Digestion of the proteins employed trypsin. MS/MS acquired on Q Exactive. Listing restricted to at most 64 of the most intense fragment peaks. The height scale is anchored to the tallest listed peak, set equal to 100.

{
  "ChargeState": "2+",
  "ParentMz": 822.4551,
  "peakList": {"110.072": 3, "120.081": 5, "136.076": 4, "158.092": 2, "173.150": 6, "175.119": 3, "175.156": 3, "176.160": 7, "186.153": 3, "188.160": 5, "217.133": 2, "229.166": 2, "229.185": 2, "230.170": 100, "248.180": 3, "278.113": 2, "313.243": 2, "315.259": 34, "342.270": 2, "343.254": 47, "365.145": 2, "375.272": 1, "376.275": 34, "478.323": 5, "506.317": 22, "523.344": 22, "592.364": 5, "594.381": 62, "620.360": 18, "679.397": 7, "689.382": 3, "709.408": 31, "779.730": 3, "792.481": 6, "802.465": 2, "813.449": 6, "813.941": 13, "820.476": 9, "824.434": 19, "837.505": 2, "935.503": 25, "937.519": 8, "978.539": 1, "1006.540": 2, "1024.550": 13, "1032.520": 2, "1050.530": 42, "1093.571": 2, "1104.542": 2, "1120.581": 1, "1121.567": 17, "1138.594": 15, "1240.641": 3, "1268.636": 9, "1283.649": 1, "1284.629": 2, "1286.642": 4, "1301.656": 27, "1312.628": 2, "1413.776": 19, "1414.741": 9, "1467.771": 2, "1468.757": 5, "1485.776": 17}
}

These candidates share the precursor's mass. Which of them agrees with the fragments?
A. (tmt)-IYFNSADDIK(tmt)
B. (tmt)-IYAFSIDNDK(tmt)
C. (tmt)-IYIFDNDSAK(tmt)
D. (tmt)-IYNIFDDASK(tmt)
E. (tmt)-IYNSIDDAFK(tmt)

Which one? E, (tmt)-IYNSIDDAFK(tmt). How many b and y ions match? 6 for A, 6 for B, 6 for C, 8 for D and 17 for E.

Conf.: 99%
Explained peaks: Imm-F at 120.081 | Imm-Y at 136.076 | intact tag at 230.170 | int YN at 278.113 | a(1) at 315.259 | b(1) at 343.254 | int YNS at 365.145 | y(1) at 376.275 | a(2) at 478.323 | b(2) at 506.317 | y(2) at 523.344 | a(3) at 592.364 | y(3) at 594.381 | b(3) at 620.360 | b(4)-H2O at 689.382 | y(4) at 709.408 | a(5) at 792.481 | b(5)-H2O at 802.465 | prec-H2O 2+ at 813.449 | prec-NH3 2+ at 813.941 | b(5) at 820.476 | y(5) at 824.434 | b(6) at 935.503 | y(6) at 937.519 | y(7)-H2O at 1006.540 | y(7) at 1024.550 | b(7)-H2O at 1032.520 | b(7) at 1050.530 | a(8) at 1093.571 | b(8)-NH3 at 1104.542 | y(8)-H2O at 1120.581 | b(8) at 1121.567 | y(8) at 1138.594 | a(9) at 1240.641 | b(9) at 1268.636 | y(9)-H2O at 1283.649 | y(9)-NH3 at 1284.629 | y(9) at 1301.656